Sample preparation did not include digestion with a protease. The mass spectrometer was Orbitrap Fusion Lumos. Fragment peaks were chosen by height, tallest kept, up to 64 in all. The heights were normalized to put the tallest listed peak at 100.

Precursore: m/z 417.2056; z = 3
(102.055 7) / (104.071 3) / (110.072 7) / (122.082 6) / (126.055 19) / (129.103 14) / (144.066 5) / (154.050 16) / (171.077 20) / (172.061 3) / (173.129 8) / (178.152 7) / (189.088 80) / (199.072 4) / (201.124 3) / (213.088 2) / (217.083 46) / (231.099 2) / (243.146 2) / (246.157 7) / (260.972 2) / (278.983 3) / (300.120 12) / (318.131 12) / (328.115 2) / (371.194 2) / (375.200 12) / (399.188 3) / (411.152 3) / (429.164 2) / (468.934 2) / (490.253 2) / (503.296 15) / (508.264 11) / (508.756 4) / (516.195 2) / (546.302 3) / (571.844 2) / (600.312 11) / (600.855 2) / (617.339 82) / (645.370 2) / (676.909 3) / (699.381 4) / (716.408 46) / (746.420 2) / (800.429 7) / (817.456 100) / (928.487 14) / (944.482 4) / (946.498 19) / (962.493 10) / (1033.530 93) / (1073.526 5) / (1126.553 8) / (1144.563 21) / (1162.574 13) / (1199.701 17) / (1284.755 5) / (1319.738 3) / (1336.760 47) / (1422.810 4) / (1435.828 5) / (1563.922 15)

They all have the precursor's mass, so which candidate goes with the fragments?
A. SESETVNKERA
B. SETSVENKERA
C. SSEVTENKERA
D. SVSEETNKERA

A, namely SESETVNKERA. b and y ions matched: 10 for A, 8 for B, 6 for C and 5 for D.

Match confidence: 99%
Assigned peaks:
mz,ion
102.055,Imm-E
173.129,internal TV-CO
189.088,a2
199.072,b2-H2O
201.124,internal TV
213.088,internal ET-H2O
217.083,b2
231.099,internal ET
243.146,y4-H2O²⁺
246.157,y2
300.120,internal SET-H2O
318.131,internal SET
375.200,y3
503.296,y4
508.264,y9-H2O²⁺
508.756,y9-NH3²⁺
516.195,b5-H2O
600.312,y5-NH3
617.339,y5
699.381,y6-NH3
716.408,y6
800.429,y7-NH3
817.456,y7
928.487,y8-H2O
946.498,y8
1033.530,y9
1144.563,y10-H2O
1162.574,y10